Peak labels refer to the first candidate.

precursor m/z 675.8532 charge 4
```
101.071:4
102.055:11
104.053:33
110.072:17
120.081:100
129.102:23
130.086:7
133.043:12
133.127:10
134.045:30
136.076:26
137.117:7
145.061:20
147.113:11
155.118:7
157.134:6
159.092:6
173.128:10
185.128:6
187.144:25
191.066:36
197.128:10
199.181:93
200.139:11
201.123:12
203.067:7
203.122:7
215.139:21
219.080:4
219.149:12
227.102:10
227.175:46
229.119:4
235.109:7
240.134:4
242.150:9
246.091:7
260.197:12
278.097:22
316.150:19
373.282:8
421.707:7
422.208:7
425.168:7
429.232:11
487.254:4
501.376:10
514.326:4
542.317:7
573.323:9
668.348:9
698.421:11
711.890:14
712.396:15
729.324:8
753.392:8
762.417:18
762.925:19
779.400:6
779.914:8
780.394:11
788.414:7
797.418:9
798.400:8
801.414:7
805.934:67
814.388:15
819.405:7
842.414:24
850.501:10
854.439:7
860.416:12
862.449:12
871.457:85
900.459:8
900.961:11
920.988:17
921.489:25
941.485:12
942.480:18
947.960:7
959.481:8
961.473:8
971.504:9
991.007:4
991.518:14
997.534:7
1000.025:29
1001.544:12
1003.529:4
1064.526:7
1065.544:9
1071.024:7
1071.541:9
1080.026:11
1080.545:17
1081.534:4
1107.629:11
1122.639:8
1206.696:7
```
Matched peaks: 147.113: y1 +K, 260.197: y2 +L, 373.282: y3 +L, 187.144: y3++, 501.376: y4 +K, 850.501: y7 +SFD, 1107.629: y9 +EK, 1206.696: y10 +V, 711.890: y12++ +TD, 762.417: y13++ +T, 805.934: y14++ +S, 871.457: y15++ +M, 920.988: y16++ +V, 971.504: y17++ +T, 1000.025: y18++ +G, 1080.026: y19++ +C[+57.0215], 227.175: b2 +LL, 429.232: b4 +SD, 542.317: b5 +L, 860.416: b8 +C[+57.0215]GT, 959.481: b9 +V, 814.388: b22+++, 129.102: y1-H2O, 130.086: y1-NH3, 797.418: y14-NH3++, 862.449: y15-H2O++, 991.007: y18-H2O++, 991.518: y18-NH3++, 1071.024: y19-H2O++, 1071.541: y19-NH3++, 842.414: b8-H2O, 941.485: b9-H2O, 199.181: a2, 514.326: a5, 173.128: internal LS-CO, 201.123: internal LS, 203.067: internal SD, 219.080: internal MS, 229.119: internal DL, 235.109: internal SF, 316.150: internal LSD, 102.055: Imm-E, 104.053: Imm-M, 120.081: Imm-F, 133.043: Imm-C(cam), 712.396: y12++ 13C, 762.925: y13++ 13C, 921.489: y16++ 13C
Peptide call: LLSDLC[+57.0215]GTVMSTTDVEKSFDKLLK
Reliability: 99%
Modifications: carbamidomethylation on C6
Elemental formula: C117H198N28O40S2
Precursor mass error: +2.8 ppm
Bond coverage: 17 of 23
Organism: Homo sapiens
Order not shown by the fragments: S3-D4, T13-D14, E16-K17, S18-D20

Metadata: The sample was obtained from Homo sapiens. Experimental condition: extract: whole proteome; method: triplex SILAC (light/medium/heavy), basic reversed-phase fractionation, Q Exactive; silac mix: light lenalidomide 1 uM, medium lenalidomide 10 uM, heavy DMSO; fraction: 04. Digestion of the proteins employed trypsin. The fragments were produced by HCD.